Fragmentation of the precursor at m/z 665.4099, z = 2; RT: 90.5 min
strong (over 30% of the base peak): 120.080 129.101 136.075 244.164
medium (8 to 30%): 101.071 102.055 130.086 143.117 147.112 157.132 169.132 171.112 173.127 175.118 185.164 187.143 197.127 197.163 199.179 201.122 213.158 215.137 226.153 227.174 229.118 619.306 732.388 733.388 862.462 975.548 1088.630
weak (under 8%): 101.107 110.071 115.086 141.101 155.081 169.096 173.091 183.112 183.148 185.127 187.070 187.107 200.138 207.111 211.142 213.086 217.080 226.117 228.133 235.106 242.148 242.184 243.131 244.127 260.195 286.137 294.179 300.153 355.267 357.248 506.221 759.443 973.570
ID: KIIIKN[+0.9840]FDIPK
Est. probability: 40%
Also possible: other (60%)
Observed mass: 1328.805 Da
Peak annotations: a1+ (101.11), imm F (120.08), y1-H2O+ (129.10), y1-NH3+ (130.09), y1+ (147.11), y2-H2O+ (226.15), b2+ (242.18), y2+ (244.16), b3+ (355.27), y3+ (357.25), int(KN[+0.9840]FD) (506.22), y7+ (862.46), b8+ (973.57), y8+ (975.55), y9+ (1088.63)

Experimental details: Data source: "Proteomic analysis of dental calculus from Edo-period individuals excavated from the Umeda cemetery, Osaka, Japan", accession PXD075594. The sample under study is from Homo sapiens. Recorded for this sample: material: dental calculus (archaeological). Digestion of the proteins employed trypsin. The instrument in this experiment was Q Exactive Plus; ions were fragmented by HCD.